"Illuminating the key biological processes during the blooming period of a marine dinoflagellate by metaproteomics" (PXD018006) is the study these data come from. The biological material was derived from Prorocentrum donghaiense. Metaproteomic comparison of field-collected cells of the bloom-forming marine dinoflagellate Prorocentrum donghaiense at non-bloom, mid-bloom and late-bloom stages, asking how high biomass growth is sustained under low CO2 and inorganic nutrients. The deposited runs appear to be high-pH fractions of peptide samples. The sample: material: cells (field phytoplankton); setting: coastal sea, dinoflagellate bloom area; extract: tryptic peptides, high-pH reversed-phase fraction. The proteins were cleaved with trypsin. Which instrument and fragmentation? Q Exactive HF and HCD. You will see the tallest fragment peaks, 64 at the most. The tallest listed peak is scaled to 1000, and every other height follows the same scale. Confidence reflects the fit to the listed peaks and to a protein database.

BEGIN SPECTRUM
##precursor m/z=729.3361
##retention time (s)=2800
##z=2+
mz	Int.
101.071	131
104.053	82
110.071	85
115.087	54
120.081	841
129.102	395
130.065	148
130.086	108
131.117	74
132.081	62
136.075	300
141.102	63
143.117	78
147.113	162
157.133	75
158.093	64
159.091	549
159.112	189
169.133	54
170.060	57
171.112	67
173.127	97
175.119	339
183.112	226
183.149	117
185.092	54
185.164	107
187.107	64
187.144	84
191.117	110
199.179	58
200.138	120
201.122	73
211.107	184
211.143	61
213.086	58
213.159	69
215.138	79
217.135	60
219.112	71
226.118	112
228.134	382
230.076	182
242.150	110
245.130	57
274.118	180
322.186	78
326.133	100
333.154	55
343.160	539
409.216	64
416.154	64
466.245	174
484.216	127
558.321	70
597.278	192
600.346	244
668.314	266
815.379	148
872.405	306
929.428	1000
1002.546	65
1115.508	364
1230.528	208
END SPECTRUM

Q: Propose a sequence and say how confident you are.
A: LNDWGGFAMGSFR, secure, 99%

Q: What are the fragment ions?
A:
104.05 immonium M
120.08 immonium F
158.09 y1-NH3
159.09 immonium W
175.12 y1
191.12 internal-FA-CO
200.14 a2
211.11 b2-NH3
219.11 internal-FA
228.13 b2
230.08 internal-ND
322.19 y2
326.13 b3-NH3
333.15 internal-GGFA
343.16 b3
409.22 y3
416.15 internal-NDW
466.25 y4
597.28 y5
668.31 y6
815.38 y7
872.41 y8
929.43 y9
1115.51 y10
1230.53 y11

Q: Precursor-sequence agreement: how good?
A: By calculation the m/z is 729.3352, which means an error of +1.3 ppm.